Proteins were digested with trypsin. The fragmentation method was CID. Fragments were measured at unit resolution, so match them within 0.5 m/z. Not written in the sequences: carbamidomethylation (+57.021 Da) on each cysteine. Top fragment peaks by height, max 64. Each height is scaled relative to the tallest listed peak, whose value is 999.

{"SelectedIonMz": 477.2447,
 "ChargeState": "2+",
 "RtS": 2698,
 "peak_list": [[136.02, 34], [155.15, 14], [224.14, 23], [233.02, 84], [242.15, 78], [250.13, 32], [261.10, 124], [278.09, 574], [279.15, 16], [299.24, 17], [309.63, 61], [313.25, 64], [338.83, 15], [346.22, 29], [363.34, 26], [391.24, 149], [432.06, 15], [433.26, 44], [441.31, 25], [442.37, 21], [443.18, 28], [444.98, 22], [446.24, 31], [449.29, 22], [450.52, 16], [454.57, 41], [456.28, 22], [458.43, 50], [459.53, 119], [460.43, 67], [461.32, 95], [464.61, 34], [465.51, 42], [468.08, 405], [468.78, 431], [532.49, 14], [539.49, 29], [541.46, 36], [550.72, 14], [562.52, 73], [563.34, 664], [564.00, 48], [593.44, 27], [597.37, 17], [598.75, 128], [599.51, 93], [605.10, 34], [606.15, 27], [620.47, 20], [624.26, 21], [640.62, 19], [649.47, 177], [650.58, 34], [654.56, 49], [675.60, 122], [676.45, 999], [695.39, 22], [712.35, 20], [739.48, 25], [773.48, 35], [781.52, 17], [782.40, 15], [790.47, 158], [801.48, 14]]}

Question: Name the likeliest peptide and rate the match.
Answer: YNISYASK(+8)
P(correct): 0.99
Close rivals: none close

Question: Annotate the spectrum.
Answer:
- 155.15: y1
- 224.14: y2-H2O
- 242.15: y2
- 250.13: a2
- 261.10: b2-NH3
- 278.09: b2
- 313.25: y3
- 363.34: a3
- 391.24: b3
- 461.32: b4-NH3
- 468.08: prec-H2O²⁺
- 563.34: y5
- 624.26: b5-NH3
- 676.45: y6
- 695.39: b6-NH3
- 712.35: b6
- 773.48: y7-NH3
- 790.47: y7

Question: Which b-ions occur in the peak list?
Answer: b2, b3 and b6.

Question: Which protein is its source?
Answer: Diaminopimelate decarboxylase (lysA, A0A0H3KCP4), residues 55 to 62.

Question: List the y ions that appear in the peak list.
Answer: y1, y2, y3, y5, y6 and y7.

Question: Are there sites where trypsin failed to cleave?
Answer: None present.